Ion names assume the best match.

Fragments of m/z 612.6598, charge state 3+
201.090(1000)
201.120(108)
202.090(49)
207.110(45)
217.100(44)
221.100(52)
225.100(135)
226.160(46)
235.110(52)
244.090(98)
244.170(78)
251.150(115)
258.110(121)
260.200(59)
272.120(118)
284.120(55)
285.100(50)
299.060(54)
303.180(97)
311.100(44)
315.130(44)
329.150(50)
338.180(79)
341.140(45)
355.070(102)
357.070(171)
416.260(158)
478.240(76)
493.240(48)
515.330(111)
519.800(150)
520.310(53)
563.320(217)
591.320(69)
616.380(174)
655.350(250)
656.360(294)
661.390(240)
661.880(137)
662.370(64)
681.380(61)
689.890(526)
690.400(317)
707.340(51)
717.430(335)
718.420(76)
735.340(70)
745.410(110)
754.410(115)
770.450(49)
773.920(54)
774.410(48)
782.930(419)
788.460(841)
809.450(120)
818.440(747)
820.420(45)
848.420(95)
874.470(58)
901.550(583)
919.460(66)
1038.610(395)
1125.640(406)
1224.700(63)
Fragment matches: [(303.18, "y2"), (416.26, "y3"), (515.33, "y4"), (616.38, "y5"), (717.43, "y6"), (788.46, "y7"), (901.55, "y8"), (1038.61, "y9"), (519.80, "y9(2+)"), (1125.64, "y10"), (563.32, "y10(2+)"), (1224.70, "y11"), (661.39, "y12(2+)"), (689.89, "y13(2+)"), (754.41, "y14(2+)"), (782.93, "y15(2+)"), (818.44, "y16(2+)"), (201.09, "b2"), (272.12, "b3"), (329.15, "b4"), (770.45, "y7-H2O"), (681.38, "y13-NH3(2+)"), (745.41, "y14-H2O(2+)"), (773.92, "y15-H2O(2+)"), (774.41, "y15-NH3(2+)"), (809.45, "y16-H2O(2+)"), (225.10, "int. SH"), (251.15, "int. HL"), (258.11, "int. EAG"), (315.13, "int. AGEG"), (338.18, "int. SHL")]
Top hit: AEAGEGPVSHLATTVLQR
Confidence: 0.99
Modifications: none | Elemental formula: C78H130N24O27 | Monoisotopic mass: 1834.9537 Da | Explained intensity: 72% | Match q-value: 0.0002 | From protein: Microsomal triglyceride transfer protein large subunit (Mttp, D4A1W8) | Location: 493-510 | Species: Rattus norvegicus

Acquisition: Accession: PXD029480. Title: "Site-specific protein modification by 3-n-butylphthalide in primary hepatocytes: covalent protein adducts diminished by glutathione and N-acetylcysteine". The analysed material came from Rattus norvegicus. The enzyme used for digestion was trypsin. Acquisition was done on Q Exactive HF-X.